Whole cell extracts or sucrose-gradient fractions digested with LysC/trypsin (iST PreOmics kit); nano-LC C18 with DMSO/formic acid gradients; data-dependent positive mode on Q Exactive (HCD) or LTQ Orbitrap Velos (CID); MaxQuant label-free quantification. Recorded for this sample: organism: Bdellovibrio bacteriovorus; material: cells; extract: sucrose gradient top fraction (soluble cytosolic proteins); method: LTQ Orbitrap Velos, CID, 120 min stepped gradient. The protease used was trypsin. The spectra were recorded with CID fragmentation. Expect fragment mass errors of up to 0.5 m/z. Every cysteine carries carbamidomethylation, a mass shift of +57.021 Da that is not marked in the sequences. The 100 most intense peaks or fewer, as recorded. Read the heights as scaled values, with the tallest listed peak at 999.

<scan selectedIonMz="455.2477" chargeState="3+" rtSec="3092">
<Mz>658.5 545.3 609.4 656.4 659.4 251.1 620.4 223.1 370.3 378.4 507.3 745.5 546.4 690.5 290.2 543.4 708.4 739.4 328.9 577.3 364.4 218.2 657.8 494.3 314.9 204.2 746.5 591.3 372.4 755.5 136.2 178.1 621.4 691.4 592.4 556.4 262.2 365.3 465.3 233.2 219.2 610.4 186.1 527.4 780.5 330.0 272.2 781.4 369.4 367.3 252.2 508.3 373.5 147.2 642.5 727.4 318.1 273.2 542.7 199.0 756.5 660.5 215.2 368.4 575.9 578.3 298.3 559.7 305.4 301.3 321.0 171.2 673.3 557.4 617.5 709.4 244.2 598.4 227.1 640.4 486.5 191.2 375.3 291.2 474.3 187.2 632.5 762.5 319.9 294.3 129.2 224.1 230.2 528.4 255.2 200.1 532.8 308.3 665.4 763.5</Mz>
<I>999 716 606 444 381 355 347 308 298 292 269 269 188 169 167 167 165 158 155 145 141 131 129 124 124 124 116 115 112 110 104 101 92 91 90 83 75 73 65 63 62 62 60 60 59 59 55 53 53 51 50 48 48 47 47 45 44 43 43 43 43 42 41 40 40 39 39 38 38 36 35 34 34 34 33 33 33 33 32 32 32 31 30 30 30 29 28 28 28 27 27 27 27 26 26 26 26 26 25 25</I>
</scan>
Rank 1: VRGTEIVDTM(+15.99)VK, probability 99%
PTMs: oxidation on M10
Molecular formula: C57H102N16O20S
Monoisotopic mass: 1362.7177 Da
Matched intensity: 24%
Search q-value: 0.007
Organism: Bdellovibrio bacteriovorus
Measured neutral mass: 1362.721 Da
Order not shown by the fragments: V1-E5, T9-V11
Peak identities: y1+ (147.2), y4+ (494.3), y5+ (609.4), y6+ (708.4), b5+ (543.4), b6+ (656.4), b6++ (328.9), b7+ (755.5), b7++ (378.4), y5-H2O+ (591.3), y6-H2O+ (690.5), y5+ isotope (610.4), y6-H2O+ isotope (691.4), y6+ isotope (709.4), b7+ isotope (756.5)